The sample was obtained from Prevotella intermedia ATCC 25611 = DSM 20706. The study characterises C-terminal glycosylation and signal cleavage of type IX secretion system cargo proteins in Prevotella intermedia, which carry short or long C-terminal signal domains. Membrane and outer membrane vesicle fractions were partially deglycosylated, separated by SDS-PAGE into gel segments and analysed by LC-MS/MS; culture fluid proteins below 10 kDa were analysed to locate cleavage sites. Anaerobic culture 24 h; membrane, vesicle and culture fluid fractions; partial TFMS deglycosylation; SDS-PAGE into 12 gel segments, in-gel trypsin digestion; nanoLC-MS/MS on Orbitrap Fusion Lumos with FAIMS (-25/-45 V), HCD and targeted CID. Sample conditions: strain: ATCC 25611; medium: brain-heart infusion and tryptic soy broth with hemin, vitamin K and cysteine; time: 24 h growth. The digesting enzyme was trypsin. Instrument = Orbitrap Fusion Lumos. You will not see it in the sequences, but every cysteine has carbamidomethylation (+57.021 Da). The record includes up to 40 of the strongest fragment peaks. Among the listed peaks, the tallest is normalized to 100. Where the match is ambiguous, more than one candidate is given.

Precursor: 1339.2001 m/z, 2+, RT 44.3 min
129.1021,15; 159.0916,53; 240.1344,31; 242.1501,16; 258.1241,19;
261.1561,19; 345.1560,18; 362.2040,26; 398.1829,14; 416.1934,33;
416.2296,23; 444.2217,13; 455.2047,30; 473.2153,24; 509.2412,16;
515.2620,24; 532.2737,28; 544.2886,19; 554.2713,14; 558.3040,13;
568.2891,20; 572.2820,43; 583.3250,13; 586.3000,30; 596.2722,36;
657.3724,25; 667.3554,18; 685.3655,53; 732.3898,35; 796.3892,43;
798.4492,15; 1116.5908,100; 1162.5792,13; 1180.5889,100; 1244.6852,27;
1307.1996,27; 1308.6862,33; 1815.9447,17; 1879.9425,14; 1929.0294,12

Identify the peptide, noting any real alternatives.
#1 VSAWAGIINSELQKPTSVSLSM(ox)TNK | secure, 99%

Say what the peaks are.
[(1180.5889, "y11"), (1116.5908, "y11-CH4SO"), (159.0916, "imm W"), (685.3655, "b7"), (796.3892, "y7"), (572.2820, "b6"), (596.2722, "y5"), (732.3898, "y7-CH4SO"), (1308.6862, "y12"), (416.1934, "int. SAWA"), (240.1344, "b3-H2O"), (532.2737, "y5-CH4SO"), (1307.1996, "precursor-CH4SO^2"), (1244.6852, "y12-CH4SO"), (362.2040, "y3"), (657.3724, "a7"), (515.2620, "b5"), (416.2296, "a4"), (261.1561, "y2"), (544.2886, "a6"), (258.1241, "int. AW"), (667.3554, "b7-H2O"), (345.1560, "int. SAW"), (1815.9447, "y17-CH4SO"), (242.1501, "int. LQ"), (509.2412, "y4"), (798.4492, "b8"), (129.1021, "y1-H2O"), (1879.9425, "y17"), (554.2713, "b6-H2O"), (1162.5792, "y11-H2O"), (444.2217, "b4"), (1929.0294, "y18-CH4SO")]

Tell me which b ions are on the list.
b4, b5, b6, b7 and b8.

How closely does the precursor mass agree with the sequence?
The calculated value is m/z 1339.1969, and the resulting error is +2.4 ppm.